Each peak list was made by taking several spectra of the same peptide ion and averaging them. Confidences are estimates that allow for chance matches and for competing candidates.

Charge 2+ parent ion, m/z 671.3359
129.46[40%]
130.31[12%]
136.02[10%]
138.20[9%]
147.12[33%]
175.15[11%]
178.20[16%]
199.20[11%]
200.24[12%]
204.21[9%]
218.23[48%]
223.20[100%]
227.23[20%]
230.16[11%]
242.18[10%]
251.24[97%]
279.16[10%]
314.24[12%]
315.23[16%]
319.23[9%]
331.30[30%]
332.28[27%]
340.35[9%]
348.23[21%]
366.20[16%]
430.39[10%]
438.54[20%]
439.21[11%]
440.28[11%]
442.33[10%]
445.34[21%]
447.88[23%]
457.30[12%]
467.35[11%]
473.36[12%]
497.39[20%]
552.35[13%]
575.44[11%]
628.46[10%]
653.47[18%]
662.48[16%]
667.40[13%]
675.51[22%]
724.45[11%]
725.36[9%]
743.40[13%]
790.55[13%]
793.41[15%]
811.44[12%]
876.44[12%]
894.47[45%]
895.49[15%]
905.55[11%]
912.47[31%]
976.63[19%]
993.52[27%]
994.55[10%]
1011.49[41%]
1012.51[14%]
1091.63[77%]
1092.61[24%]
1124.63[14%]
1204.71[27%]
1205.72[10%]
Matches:
1. HLDADDGSTVIAK, firm
Calculated monoisotopic mass: 1340.6572 Da; Explained intensity: 65%; Bonds covered: 12 of 12; Order taken from the database: none
Explained peaks:
129.46[40%] <unknown>
130.31[12%] <unknown>
136.02[10%] <unknown>
138.20[9%] <unknown>
147.12[33%] <y1>
175.15[11%] <unknown>
178.20[16%] <unknown>
199.20[11%] <unknown>
200.24[12%] <y2-H2O>
204.21[9%] <unknown>
218.23[48%] <y2>
223.20[100%] <a2>
227.23[20%] <unknown>
230.16[11%] <unknown>
242.18[10%] <unknown>
251.24[97%] <b2>
279.16[10%] <unknown>
314.24[12%] <unknown>
315.23[16%] <unknown>
319.23[9%] <unknown>
331.30[30%] <y3>
332.28[27%] <unknown>
340.35[9%] <unknown>
348.23[21%] <b3-H2O>
366.20[16%] <b3>
430.39[10%] <y4>
438.54[20%] <unknown>
439.21[11%] <unknown>
440.28[11%] <unknown>
442.33[10%] <unknown>
445.34[21%] <unknown>
447.88[23%] <unknown>
457.30[12%] <unknown>
467.35[11%] <unknown>
473.36[12%] <unknown>
497.39[20%] <unknown>
552.35[13%] <b5>
575.44[11%] <unknown>
628.46[10%] <unknown>
653.47[18%] <unknown>
662.48[16%] <parent-H2O++>
667.40[13%] <b6>
675.51[22%] <y7>
724.45[11%] <b7>
725.36[9%] <unknown>
743.40[13%] <unknown>
790.55[13%] <y8>
793.41[15%] <b8-H2O>
811.44[12%] <b8>
876.44[12%] <unknown>
894.47[45%] <b9-H2O>
895.49[15%] <b9-H2O iso1>
905.55[11%] <y9>
912.47[31%] <b9>
976.63[19%] <y10>
993.52[27%] <b10-H2O>
994.55[10%] <b10-H2O iso1>
1011.49[41%] <b10>
1012.51[14%] <b10 iso1>
1091.63[77%] <y11>
1092.61[24%] <y11 iso1>
1124.63[14%] <b11>
1204.71[27%] <y12>
1205.72[10%] <y12 iso1>

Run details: In terms of species, the sample is from Zea mays. Precursor fragmentation: HCD. Expect fragment mass errors of up to 0.5 m/z.